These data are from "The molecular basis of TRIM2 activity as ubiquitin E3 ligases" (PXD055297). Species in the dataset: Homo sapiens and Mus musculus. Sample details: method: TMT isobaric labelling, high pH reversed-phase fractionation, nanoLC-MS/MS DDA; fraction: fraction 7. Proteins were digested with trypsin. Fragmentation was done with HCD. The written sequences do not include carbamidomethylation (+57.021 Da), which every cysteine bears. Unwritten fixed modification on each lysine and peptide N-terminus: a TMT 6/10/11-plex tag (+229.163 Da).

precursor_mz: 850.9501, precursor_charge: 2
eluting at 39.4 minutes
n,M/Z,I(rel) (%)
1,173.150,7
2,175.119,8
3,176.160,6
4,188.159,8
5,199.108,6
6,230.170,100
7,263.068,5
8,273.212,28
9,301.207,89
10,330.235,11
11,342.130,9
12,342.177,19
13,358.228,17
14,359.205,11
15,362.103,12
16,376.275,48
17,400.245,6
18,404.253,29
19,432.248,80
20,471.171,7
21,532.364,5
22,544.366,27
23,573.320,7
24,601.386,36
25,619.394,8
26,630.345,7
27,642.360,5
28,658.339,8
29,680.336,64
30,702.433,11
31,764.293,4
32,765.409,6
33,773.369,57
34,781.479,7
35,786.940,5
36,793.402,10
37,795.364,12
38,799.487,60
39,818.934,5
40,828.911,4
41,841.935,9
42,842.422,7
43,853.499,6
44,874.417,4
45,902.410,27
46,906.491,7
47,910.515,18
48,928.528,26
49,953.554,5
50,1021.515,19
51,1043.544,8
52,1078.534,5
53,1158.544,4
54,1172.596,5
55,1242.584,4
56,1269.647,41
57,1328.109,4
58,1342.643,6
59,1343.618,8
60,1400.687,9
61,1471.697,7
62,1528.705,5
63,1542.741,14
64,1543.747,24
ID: AMPEDEPTGPAK
Posterior probability: 99%
Modifications: only the fixed ones
Molecular formula: C68[13C]8H123N15[15N]2O24S
Calculated mass: 1699.8857 Da
Share of listed intensity explained: 68%
Bond coverage: 10 of 11
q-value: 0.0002
Protein match: Probable ATP-dependent RNA helicase DDX27 (Ddx27, Q921N6)
Residues whose order the peaks leave open: P10-A11
Fragment assignments:
| m/z | ion |
|---|---|
| 199.108 | internal PT |
| 230.170 | whole tag |
| 273.212 | a_1 |
| 301.207 | b_1 |
| 342.130 | internal PED |
| 376.275 | y_1 |
| 400.245 | y_6 2+ |
| 404.253 | a_2 |
| 432.248 | b_2 |
| 471.171 | internal PEDE |
| 544.366 | y_3 |
| 601.386 | y_4 |
| 630.345 | a_4 |
| 658.339 | b_4 |
| 702.433 | y_5 |
| 773.369 | b_5 |
| 781.479 | y_6-H2O |
| 799.487 | y_6 |
| 841.935 | p-H2O 2+ |
| 874.417 | a_6 |
| 902.410 | b_6 |
| 910.515 | y_7-H2O |
| 928.528 | y_7 |
| 1043.544 | y_8 |
| 1172.596 | y_9 |
| 1269.647 | y_10 |
| 1400.687 | y_11 |